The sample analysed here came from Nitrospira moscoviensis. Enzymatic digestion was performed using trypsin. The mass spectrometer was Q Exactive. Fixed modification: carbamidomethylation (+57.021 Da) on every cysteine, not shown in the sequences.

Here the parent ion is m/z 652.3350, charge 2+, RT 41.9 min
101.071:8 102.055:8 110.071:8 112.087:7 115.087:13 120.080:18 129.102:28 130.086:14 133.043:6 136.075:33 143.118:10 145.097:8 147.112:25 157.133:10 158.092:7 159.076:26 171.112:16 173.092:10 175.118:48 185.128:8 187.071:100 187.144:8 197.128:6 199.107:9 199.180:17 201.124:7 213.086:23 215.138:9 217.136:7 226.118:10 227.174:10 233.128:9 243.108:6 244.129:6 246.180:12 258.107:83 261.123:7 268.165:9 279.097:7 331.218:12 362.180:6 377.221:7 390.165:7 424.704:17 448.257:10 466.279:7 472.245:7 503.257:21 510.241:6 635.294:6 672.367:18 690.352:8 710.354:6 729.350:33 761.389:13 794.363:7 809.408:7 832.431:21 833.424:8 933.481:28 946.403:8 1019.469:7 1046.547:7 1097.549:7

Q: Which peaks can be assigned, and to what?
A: [(101.071, "immonium Q"), (129.102, "y1-H2O+"), (130.086, "y1-NH3+"), (147.112, "y1+"), (159.076, "a2+"), (187.071, "b2+"), (226.118, "internal TAA-H2O"), (244.129, "internal TAA"), (246.180, "y2+"), (258.107, "b3+"), (377.221, "y3+"), (448.257, "y4+"), (472.245, "b5+"), (690.352, "y6+"), (761.389, "y7+"), (832.431, "y8+"), (933.481, "y9+")]

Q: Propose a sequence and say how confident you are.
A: DAALTAANQAMVK (high)